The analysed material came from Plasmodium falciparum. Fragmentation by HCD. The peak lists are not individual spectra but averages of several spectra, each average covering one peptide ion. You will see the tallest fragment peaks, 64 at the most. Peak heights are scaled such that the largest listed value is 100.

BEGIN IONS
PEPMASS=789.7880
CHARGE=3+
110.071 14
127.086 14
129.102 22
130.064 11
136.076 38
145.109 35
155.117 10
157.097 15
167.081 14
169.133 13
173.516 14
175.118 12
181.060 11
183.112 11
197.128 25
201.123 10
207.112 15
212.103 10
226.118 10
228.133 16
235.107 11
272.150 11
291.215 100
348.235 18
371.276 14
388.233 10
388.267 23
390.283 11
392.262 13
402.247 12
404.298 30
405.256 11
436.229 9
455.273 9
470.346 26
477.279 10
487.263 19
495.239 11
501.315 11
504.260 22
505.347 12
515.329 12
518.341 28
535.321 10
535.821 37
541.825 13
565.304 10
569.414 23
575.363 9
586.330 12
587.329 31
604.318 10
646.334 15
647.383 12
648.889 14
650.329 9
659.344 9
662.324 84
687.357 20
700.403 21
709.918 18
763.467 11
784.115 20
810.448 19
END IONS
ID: [iTRAQ4plex]-LNTNLIEETIK[iTRAQ4plex]YENIK[iTRAQ4plex], 99%
Monoisotopic mass: 2366.3422 Da | Share of listed intensity explained: 34% | Backbone bonds with an ion: 9 of 15 | Stretches of unproven order: L1-N4, I6-E8, T9-I10
Peak annotations:
- y1, 291.215
- y2, 404.298
- y3, 518.341
- y4, 647.383
- y5, 810.448
- y6^2, 541.825
- y8^2, 648.889
- b4, 587.329
- b5, 700.403
- y3-NH3, 501.315
- b3-H2O, 455.273
- p-NH3^3, 784.115
- int(K[iTRAQ4plex]YE), 565.304
- imm(Y), 136.076
- whole tag, 145.109